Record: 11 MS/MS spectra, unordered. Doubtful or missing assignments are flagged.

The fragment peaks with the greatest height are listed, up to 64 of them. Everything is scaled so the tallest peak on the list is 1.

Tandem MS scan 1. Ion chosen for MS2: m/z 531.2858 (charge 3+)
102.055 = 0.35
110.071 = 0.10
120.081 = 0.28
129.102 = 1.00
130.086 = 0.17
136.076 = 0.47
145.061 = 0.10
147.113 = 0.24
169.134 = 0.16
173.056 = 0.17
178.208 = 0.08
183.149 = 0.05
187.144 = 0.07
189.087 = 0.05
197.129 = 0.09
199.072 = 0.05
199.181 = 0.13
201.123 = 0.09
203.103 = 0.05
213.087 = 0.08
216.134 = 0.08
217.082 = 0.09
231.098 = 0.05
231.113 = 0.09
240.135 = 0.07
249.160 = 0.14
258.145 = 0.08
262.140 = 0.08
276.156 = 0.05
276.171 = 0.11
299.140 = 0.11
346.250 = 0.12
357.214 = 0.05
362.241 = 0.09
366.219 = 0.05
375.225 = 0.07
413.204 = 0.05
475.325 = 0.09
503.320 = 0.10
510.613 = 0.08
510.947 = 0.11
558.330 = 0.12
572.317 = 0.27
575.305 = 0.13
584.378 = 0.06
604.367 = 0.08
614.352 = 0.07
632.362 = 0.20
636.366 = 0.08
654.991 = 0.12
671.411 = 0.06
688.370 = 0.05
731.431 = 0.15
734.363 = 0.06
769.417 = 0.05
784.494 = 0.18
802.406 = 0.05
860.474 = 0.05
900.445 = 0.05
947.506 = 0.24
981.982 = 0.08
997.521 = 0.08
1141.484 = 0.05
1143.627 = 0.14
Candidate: [+42.0106]-EFKPVSEVEKLDK isolated at M+2 [secure, 99%]
Fragment ions:
mz,ion
147.113,y1
262.140,y2
375.225,y3
503.320,y4
632.362,y5
731.431,y6
366.219,y6^2
860.474,y7
947.506,y8
1143.627,y10
572.317,y10^2
636.366,y11^2
129.102,y1-18
130.086,y1-17
357.214,y3-18
614.352,y5-18
413.204,int PVSE
102.055,imm. E
120.081,imm. F

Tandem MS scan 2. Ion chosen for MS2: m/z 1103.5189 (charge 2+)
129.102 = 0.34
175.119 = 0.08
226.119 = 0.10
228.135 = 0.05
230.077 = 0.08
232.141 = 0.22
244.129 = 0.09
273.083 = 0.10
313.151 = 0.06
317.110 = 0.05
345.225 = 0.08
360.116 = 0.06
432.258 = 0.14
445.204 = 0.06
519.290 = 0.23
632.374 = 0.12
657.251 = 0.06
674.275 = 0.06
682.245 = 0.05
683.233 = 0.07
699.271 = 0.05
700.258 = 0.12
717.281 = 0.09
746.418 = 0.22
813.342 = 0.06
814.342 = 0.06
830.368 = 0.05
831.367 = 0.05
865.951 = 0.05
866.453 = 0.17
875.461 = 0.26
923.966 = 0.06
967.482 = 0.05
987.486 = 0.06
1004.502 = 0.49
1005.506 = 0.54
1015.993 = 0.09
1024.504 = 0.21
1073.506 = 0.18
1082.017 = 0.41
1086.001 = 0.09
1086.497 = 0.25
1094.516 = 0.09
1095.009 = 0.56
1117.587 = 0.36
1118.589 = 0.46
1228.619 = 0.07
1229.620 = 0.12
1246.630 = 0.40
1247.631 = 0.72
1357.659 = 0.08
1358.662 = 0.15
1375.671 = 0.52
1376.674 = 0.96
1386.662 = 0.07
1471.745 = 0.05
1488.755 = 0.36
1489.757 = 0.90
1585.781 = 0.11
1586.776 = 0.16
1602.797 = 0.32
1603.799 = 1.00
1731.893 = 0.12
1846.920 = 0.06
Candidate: [+42.0106]-DNSDKN[+0.9840]LEEIEENLSSIGR isolated at M+1 [probable, 95%]
Fragment ions:
mz,ion
175.119,y1
232.141,y2
345.225,y3
432.258,y4
519.290,y5
632.374,y6
746.418,y7
875.461,y8
1004.502,y9
1117.587,y10
1246.630,y11
1375.671,y12
1488.755,y13
1603.799,y14
1731.893,y15
866.453,y15^2
1846.920,y16
923.966,y16^2
967.482,y17^2
1024.504,y18^2
717.281,b6
987.486,y9-17
1228.619,y11-18
1229.620,y11-17
1357.659,y12-18
1358.662,y12-17
1471.745,y13-17
1585.781,y14-18
1586.776,y14-17
1094.516,parent-17^2
228.135,int NL
244.129,int DK
317.110,int NSD
445.204,int NSDK
1005.506,y9 isotope
1095.009,parent-17^2 isotope
1118.589,y10 isotope
1247.631,y11 isotope
1376.674,y12 isotope
1489.757,y13 isotope

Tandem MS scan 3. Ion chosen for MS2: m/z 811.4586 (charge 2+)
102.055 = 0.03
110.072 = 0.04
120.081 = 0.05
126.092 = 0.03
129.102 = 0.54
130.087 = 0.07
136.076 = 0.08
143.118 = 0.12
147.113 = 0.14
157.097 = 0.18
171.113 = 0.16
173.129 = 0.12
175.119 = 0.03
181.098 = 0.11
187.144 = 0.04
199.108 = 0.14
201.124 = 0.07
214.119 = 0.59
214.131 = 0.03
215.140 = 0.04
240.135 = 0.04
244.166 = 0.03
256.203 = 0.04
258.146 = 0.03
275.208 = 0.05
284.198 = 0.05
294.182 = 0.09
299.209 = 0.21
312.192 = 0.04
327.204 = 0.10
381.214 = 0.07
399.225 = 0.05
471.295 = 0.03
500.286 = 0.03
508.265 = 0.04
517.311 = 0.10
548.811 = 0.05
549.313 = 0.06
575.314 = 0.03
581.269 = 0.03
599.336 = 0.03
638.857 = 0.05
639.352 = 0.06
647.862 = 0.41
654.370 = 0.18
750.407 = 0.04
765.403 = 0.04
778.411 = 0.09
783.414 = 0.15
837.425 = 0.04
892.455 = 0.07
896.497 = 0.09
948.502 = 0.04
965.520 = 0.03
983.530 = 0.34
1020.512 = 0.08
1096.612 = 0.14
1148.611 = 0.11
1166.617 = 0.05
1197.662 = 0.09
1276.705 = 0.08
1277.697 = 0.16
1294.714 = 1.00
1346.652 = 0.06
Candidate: [+42.0106]-IGIPTISIEHNQKK isolated at M+2 [probable, 90%]
Fragment ions:
mz,ion
147.113,y1
275.208,y2
517.311,y4
654.370,y5
783.414,y6
896.497,y7
983.530,y8
1096.612,y9
548.811,y9^2
1197.662,y10
599.336,y10^2
1294.714,y11
647.862,y11^2
129.102,y1-18
130.087,y1-17
500.286,y4-17
765.403,y6-18
965.520,y8-18
1276.705,y11-18
1277.697,y11-17
638.857,y11-18^2
639.352,y11-17^2
143.118,int GI-28
171.113,int GI
173.129,int IS-28
181.098,int PT-18
187.144,int TI-28
199.108,int PT
201.124,int IS
215.140,int TI
294.182,int IPT-18
312.192,int IPT
399.225,int PTIS
508.265,int HNQK
102.055,imm. E
110.072,imm. H
549.313,y9^2 isotope

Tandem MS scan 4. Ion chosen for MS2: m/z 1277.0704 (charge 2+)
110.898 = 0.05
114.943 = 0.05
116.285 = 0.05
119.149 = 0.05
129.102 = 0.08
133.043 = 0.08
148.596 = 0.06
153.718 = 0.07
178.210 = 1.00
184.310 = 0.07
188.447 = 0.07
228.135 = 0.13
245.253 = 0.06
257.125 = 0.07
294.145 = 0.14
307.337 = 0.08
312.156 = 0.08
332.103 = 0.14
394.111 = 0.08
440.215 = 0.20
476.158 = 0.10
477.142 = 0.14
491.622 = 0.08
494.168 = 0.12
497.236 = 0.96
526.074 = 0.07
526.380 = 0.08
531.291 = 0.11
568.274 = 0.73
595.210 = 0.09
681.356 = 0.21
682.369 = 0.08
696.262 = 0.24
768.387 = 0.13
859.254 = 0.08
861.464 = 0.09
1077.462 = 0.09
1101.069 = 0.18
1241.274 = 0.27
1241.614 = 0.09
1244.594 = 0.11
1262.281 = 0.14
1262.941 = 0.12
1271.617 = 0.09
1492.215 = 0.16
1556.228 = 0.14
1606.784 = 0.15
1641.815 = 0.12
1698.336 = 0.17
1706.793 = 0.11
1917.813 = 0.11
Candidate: no confident match

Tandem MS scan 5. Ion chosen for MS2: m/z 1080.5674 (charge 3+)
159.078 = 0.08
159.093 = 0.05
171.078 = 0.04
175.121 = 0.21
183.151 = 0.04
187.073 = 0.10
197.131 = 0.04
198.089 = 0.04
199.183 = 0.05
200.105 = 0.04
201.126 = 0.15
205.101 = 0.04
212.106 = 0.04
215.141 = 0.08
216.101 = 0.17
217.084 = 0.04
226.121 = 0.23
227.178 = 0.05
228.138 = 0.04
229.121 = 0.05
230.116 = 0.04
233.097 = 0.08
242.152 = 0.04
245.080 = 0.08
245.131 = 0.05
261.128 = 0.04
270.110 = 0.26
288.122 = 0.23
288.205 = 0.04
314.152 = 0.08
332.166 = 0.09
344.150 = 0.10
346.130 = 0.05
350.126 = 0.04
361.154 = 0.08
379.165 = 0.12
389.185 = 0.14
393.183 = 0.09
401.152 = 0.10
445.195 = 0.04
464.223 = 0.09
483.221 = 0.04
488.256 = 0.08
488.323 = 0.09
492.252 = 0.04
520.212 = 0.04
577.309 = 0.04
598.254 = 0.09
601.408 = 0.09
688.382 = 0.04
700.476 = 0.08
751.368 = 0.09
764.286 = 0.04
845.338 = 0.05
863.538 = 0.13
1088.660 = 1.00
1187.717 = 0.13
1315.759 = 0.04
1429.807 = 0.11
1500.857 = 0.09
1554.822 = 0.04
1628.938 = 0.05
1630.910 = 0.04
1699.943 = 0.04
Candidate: unknown

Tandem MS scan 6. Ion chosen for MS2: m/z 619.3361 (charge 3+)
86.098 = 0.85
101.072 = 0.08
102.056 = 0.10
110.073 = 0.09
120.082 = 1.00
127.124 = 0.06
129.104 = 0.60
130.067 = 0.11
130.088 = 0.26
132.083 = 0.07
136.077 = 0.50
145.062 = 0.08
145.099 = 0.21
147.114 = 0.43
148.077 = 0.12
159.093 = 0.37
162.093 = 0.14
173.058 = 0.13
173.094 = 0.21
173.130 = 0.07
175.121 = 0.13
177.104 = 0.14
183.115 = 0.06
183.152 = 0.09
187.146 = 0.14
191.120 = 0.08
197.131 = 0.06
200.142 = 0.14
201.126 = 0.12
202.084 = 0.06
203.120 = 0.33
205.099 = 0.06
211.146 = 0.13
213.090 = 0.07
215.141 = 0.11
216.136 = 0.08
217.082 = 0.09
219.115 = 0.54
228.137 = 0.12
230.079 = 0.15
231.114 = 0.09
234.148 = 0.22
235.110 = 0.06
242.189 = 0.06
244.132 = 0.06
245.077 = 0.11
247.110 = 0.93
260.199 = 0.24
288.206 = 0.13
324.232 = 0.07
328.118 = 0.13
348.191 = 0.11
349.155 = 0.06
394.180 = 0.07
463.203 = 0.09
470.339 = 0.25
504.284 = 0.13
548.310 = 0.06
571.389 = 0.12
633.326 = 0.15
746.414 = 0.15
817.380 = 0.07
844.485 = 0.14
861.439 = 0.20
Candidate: SIFERIDN[+0.9840]HLQLEIK [uncertain, 40%]; else SIFERIDNHLQLEIK isolated at M+1 [outside chance, 30%]; else SIFERIDNHLQ[+0.9840]LEIK [outside chance, 25%]
Fragment ions, assuming the first:
mz,ion
147.114,y1
260.199,y2
201.126,b2
348.191,b3
633.326,b5
746.414,b6
861.439,b7
129.104,y1-18
130.088,y1-17
242.189,y2-18
183.115,b2-18
173.130,a2
86.098,imm. L/I
101.072,imm. Q
102.056,imm. E
110.073,imm. H
120.082,imm. F

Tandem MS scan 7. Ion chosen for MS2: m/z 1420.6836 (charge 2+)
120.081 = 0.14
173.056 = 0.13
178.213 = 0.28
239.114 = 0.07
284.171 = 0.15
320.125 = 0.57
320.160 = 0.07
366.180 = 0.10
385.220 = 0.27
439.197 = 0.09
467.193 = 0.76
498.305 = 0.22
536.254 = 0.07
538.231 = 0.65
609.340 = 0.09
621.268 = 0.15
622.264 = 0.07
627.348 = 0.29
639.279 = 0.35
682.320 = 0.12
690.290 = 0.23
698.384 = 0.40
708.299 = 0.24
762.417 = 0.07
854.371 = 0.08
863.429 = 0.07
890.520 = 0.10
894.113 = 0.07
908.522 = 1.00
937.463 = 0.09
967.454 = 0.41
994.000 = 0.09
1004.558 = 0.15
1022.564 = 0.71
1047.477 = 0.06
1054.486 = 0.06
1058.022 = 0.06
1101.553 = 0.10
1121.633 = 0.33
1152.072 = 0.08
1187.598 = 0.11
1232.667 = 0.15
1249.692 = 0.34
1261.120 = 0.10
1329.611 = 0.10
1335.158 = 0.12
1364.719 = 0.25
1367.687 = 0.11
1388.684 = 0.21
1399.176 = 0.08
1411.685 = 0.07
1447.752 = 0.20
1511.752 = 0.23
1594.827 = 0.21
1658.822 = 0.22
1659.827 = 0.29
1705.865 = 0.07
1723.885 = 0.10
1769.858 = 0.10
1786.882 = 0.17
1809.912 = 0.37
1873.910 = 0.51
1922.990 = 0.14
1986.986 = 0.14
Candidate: [+42.0106]-EFFATSQLSQFM[+15.9949]DQVNPLAELTHK isolated at M+1 [probable, 95%]
Fragment ions:
mz,ion
284.171,y2
385.220,y3
498.305,y4
627.348,y5
698.384,y6
908.522,y8
1022.564,y9
1121.633,y10
1249.692,y11
1364.719,y12
1511.752,y13
1658.822,y14
1786.882,y15
1873.910,y16
937.463,y16^2
1986.986,y17
994.000,y17^2
1058.022,y18^2
1101.553,y19^2
1152.072,y20^2
1187.598,y21^2
1261.120,y22^2
609.340,y5-18
890.520,y8-18
1004.558,y9-18
1232.667,y11-17
1447.752,y13-64
1594.827,y14-64
1769.858,y15-17
1809.912,y16-64
1922.990,y17-64
1411.685,parent-17^2
239.114,int TH
320.160,int FAT
366.180,int FFA
120.081,imm. F
1659.827,y14 isotope

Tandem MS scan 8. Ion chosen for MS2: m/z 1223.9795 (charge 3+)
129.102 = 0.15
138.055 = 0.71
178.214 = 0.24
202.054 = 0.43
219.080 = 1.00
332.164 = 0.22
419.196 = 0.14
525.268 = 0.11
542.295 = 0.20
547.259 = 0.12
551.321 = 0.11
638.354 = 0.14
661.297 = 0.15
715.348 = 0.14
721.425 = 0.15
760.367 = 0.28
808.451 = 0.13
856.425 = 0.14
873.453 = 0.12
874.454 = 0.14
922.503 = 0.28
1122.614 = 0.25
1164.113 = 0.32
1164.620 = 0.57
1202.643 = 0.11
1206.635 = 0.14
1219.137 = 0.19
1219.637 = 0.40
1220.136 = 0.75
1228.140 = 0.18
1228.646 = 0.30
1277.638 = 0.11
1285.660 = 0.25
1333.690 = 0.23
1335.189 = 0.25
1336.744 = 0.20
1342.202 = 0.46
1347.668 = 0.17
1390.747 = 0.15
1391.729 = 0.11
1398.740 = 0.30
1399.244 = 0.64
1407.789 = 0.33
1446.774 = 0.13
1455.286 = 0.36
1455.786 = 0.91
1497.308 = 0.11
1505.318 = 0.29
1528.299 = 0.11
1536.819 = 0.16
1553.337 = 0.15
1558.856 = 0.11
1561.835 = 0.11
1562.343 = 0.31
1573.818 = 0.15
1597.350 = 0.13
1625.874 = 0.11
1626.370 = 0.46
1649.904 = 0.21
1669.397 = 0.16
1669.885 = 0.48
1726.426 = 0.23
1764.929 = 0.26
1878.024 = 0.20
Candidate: AM[+15.9949]LSGANVLILDQPTNHLDLEAITSLNSGLKEFK isolated at M+1 [secure, 98%]
Fragment ions:
mz,ion
551.321,y4
721.425,y6
808.451,y7
922.503,y8
1122.614,y10
1336.744,y12
1407.789,y13
1536.819,y14
1649.904,y15
1764.929,y16
1878.024,y17
1164.113,y21^2
1228.140,y22^2
1285.660,y23^2
1342.202,y24^2
1398.740,y25^2
1455.286,y26^2
1561.835,y28^2
1597.350,y29^2
1625.874,y30^2
1669.397,y31^2
219.080,b2
332.164,b3
419.196,b4
547.259,b6
661.297,b7
760.367,b8
873.453,b9
129.102,y1-18
1206.635,y11-17
1390.747,y13-17
874.454,y16-17^2
1219.137,y22-18^2
1219.637,y22-17^2
1333.690,y24-17^2
1446.774,y26-17^2
1553.337,y28-17^2
856.425,b9-17
1164.620,y21^2 isotope
1220.136,y22-17^2 isotope
1228.646,y22^2 isotope
1391.729,y13-17 isotope
1399.244,y25^2 isotope
1455.786,y26^2 isotope
1562.343,y28^2 isotope
1626.370,y30^2 isotope
1669.885,y31^2 isotope

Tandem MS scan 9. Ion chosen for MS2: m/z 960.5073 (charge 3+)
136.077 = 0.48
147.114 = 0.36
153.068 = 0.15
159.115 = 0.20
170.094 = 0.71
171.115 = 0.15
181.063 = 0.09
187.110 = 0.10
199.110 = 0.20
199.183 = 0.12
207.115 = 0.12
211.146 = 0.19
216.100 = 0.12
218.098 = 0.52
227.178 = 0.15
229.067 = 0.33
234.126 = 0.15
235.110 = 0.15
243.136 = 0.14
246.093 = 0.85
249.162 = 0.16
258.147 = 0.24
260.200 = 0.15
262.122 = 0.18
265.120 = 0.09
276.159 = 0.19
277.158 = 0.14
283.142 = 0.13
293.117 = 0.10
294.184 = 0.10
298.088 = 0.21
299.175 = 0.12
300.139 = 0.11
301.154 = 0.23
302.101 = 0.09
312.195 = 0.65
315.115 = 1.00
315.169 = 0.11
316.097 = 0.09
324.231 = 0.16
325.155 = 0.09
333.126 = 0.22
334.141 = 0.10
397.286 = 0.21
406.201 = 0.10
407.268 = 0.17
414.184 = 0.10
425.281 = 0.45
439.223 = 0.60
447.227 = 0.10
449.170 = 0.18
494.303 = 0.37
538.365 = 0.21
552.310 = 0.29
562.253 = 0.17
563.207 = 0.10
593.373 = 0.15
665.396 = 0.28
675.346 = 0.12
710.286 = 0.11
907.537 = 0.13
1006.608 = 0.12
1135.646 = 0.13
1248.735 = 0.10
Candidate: TPLIISGPTEGN[+0.9840]TN[+0.9840]AYLEVNSLVSFLK [uncertain, 45%]; else TPLIISGPTEGNTN[+0.9840]AYLEVNSLVSFLK isolated at M+1 [outside chance, 30%]; else TPLIISGPTEGN[+0.9840]TNAYLEVNSLVSFLK isolated at M+1 [outside chance, 20%]
Deamidation and a 13C precursor both add about 1 Da.
Fragment ions, assuming the first:
mz,ion
147.114,y1
260.200,y2
407.268,y3
494.303,y4
593.373,y5
907.537,y8
1006.608,y9
1135.646,y10
1248.735,y11
199.110,b2
312.195,b3
425.281,b4
538.365,b5
294.184,b3-18
171.115,a2
397.286,a4
258.147,int ISG
283.142,int VNS-18
301.154,int VNS
302.101,int EGN[+0.9840]
315.169,int NSL
324.231,int PLI
406.201,int YLE
136.077,imm. Y

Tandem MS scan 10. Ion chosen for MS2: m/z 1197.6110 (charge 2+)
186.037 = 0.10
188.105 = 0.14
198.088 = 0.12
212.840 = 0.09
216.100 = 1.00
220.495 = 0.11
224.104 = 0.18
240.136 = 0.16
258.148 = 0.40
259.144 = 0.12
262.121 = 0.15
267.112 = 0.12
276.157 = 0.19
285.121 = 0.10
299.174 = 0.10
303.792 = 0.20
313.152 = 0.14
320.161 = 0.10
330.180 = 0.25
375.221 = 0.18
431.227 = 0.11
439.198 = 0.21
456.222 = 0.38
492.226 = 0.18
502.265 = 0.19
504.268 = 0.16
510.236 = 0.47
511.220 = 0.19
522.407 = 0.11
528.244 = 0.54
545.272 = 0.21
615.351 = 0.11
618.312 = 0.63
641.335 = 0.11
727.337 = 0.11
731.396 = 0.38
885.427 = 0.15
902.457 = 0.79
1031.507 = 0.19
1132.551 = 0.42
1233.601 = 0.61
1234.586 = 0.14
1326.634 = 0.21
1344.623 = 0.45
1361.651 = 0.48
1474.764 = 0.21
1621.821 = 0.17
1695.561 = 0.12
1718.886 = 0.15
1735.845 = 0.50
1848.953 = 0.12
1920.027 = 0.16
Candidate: not identified

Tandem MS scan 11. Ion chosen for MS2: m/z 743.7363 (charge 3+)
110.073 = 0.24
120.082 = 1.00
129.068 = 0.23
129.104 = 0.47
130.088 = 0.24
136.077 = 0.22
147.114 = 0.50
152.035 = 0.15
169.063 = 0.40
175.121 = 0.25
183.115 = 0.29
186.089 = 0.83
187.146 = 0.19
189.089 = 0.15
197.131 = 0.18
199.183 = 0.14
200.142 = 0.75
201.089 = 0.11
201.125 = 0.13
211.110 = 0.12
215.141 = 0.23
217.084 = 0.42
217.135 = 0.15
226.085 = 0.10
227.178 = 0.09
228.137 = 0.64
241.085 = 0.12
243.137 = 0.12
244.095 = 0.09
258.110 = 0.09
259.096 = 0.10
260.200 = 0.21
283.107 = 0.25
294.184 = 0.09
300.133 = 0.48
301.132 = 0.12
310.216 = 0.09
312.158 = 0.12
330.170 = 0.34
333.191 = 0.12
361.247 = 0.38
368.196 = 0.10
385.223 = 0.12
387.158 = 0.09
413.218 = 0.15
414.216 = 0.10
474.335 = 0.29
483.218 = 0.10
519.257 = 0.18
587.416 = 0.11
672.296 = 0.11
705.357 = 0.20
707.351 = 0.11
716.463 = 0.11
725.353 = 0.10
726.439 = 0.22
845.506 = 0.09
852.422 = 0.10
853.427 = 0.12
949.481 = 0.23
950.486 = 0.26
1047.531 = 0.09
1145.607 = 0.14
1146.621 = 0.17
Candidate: not identified

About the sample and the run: Species of origin: Borreliella burgdorferi.